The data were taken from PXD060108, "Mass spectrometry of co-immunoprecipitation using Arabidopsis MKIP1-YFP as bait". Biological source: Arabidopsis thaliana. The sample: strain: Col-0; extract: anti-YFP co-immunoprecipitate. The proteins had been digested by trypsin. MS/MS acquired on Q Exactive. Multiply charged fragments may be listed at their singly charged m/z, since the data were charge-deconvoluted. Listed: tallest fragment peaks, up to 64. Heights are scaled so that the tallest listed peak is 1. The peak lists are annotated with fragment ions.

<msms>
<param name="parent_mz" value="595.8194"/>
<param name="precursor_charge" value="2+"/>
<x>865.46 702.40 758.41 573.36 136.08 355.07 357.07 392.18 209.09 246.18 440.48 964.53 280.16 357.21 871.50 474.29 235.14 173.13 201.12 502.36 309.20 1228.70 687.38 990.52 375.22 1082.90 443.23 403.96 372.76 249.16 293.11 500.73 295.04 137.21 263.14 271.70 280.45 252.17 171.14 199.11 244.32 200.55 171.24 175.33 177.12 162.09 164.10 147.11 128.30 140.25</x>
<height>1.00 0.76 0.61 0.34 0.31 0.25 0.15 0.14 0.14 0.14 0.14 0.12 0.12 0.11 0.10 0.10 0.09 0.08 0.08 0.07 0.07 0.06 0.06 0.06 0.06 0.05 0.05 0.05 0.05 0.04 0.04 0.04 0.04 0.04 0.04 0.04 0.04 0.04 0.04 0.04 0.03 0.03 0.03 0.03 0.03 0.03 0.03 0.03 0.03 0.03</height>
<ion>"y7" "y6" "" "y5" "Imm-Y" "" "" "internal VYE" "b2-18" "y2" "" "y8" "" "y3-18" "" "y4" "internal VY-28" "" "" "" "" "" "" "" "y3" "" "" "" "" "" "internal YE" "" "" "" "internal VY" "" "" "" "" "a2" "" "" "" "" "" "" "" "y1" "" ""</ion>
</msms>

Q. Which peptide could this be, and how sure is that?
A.
1. EPVYEVVEVK 0.99

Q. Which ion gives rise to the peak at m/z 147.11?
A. You are looking at y1 at m/z 147.11, which corresponds to the last residue (K), charge 1+.

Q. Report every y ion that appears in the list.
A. y1, y2, y3, y4, y5, y6, y7 and y8.